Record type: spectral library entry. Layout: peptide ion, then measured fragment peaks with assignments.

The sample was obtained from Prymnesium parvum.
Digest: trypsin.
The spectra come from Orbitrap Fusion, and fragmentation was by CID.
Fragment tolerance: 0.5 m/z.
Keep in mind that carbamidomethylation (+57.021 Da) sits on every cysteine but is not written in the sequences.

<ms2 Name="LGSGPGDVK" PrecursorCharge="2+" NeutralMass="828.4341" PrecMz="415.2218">
<mass_to_charge>716.41 698.32 683.34 665.28 659.34 615.44 584.26 572.34 566.28 548.21 544.23 535.82 535.34 515.31 480.17 406.86 406.26 405.68 400.13 397.24 396.18 391.12 363.12 330.18 321.22 315.22 297.25 258.13 246.26 245.94 228.19 171.20 157.09 147.14 143.13 129.17</mass_to_charge>
<rel_int>12 1 2 1 22 1 12 7 9 1 9 2 2 8 1 4 100 5 1 4 1 1 1 4 10 3 1 4 21 2 2 10 2 2 1 3</rel_int>
<label>"y8" "" "b8" "" "y7" "" "b7" "y6" "b7-18" "" "" "" "" "y5" "" "" "prec-18^2" "" "" "" "" "" "" "y7^2" "y7-18^2" "b4" "" "b3" "y2" "" "" "b2" "" "y1" "" "y1-18"</label>
</ms2>
Estimated probability: 99%

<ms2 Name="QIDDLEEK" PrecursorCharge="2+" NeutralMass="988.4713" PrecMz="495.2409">
<mass_to_charge>861.53 826.44 749.28 748.40 747.40 730.29 716.45 715.39 714.46 713.43 710.41 697.22 696.32 692.36 635.37 634.85 634.32 633.31 603.07 599.34 597.37 569.26 568.31 540.22 518.31 504.27 489.63 489.24 487.33 486.77 486.28 478.23 477.70 477.24 473.64 469.15 468.67 468.24 456.13 455.19 454.22 431.15 406.21 405.23 403.28 387.22 383.33 375.24 374.15 357.27 340.14 277.14 276.18 272.11 262.13 258.17 242.08 231.13 225.15 217.12 215.15 214.11 197.13 175.11</mass_to_charge>
<rel_int>4 2 4 14 2 2 2 4 10 5 2 4 3 2 2 5 1 4 2 4 2 3 11 5 8 4 2 3 9 77 100 2 10 4 2 1 2 3 2 12 2 7 3 16 12 5 2 3 2 2 3 3 13 1 6 3 2 2 3 1 2 3 6 2</rel_int>
<label>"y7" "" "y6+i" "y6" "" "" "" "b6+i" "b6" "" "" "" "b6-18" "" "" "" "y5+i" "y5" "" "" "" "b5-17+i" "b5-17" "" "y4" "" "" "" "" "" "prec-18^2" "" "" "" "" "" "" "" "b4-17+i" "b4-17" "" "" "y3+i" "y3" "" "y3-18" "" "" "" "" "b3-17" "" "y2" "" "" "y2-18" "" "" "b2-17" "" "" "a2" "" ""</label>
</ms2>
Estimated probability: 99%

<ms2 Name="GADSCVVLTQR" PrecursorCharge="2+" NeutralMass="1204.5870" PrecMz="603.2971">
<mass_to_charge>1077.52 1031.53 1013.39 962.52 948.46 903.40 885.42 875.53 834.55 803.22 802.41 801.69 784.34 774.47 715.47 689.31 674.34 671.48 671.15 661.37 616.37 594.29 593.72 591.38 590.25 585.70 585.28 584.83 584.39 574.36 572.22 559.29 554.25 539.26 530.36 517.36 510.33 501.26 499.30 491.18 481.82 473.16 457.20 456.26 446.26 439.21 431.26 430.24 404.86 404.23 400.29 386.25 374.23 371.28 343.13 331.09 317.24 303.17 287.21 286.15 270.08 244.06 204.13 175.20</mass_to_charge>
<rel_int>2 9 3 7 2 16 4 14 3 2 62 2 7 3 29 58 2 5 5 3 58 74 5 2 28 6 13 3 2 4 12 3 2 7 2 100 3 2 5 12 3 8 4 3 4 3 3 2 2 98 3 2 2 3 3 6 3 25 5 4 2 3 3 2</rel_int>
<label>"y9" "b10" "" "y8" "" "b9" "b9-18" "y7" "" "b8+i" "b8" "" "b8-18" "" "y6" "b7" "" "" "" "" "y5" "prec-18^2" "" "b6+i" "b6" "" "" "" "" "" "b6-18" "" "" "y9^2" "" "y4" "" "" "y4-18" "b5" "y8^2" "b5-18" "" "" "" "" "" "" "" "y3" "" "y3-18" "" "" "" "b4" "" "y2" "" "y2-17" "" "b3" "" "y1"</label>
</ms2>
Estimated probability: 99%

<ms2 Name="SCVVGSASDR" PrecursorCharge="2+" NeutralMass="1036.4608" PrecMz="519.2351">
<mass_to_charge>910.51 909.53 891.38 863.42 820.47 819.48 810.36 791.46 790.42 724.35 723.40 722.42 721.25 692.39 691.39 673.36 661.35 644.40 643.27 593.29 592.31 590.21 572.22 536.23 535.23 511.26 510.73 510.24 507.35 503.22 502.11 501.24 492.79 484.64 475.24 448.23 447.19 446.23 445.80 428.22 418.25 394.14 378.25 377.17 348.14 347.65 347.18 316.13 315.15 299.06 297.14 290.10 288.15 281.00 270.10 269.16 257.13 256.10 248.70 248.08 244.17 213.11 196.02 175.17</mass_to_charge>
<rel_int>2 4 2 3 3 6 2 23 48 4 12 10 4 27 80 3 5 3 3 30 100 4 4 5 16 7 27 27 2 22 6 16 4 3 3 17 13 68 2 2 8 2 3 13 14 2 63 4 7 3 3 4 2 10 3 3 5 39 2 42 3 6 3 5</rel_int>
<label>"" "" "" "b9" "" "" "" "y8+i" "y8" "" "" "" "" "y7+i" "y7" "y7-18" "b7" "" "b7-18" "y6+i" "y6" "b6" "b6-18" "y5+i" "y5" "" "" "prec-18^2" "" "b5" "" "" "" "" "a5" "y4" "b4+i" "b4" "" "b4-18" "a4" "" "y3+i" "y3" "" "" "b3" "" "" "" "" "y2" "" "" "" "" "" "" "" "b2" "" "" "" "y1"</label>
</ms2>
Estimated probability: 99%